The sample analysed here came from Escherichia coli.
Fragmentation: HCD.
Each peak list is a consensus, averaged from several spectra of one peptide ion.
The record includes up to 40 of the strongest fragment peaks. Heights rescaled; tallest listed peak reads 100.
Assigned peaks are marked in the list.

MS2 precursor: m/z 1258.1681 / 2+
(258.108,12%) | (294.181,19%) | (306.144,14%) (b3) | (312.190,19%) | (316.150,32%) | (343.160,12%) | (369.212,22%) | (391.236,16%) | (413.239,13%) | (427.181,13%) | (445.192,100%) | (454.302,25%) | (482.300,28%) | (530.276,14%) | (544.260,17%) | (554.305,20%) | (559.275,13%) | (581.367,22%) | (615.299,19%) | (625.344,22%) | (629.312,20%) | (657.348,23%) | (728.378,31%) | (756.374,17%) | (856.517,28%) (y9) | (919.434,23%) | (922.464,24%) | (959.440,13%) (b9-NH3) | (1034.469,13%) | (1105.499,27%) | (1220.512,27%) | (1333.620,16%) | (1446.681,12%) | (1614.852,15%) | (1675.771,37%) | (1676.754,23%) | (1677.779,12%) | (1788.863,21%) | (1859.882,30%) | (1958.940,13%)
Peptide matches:
1. GFTLNSNEILEALQEPLTGIVSAV (toss-up)
2. M(ox)SPLAPRIGQYWLQLPATFGPR (long shot)
Different peptides fit this precursor.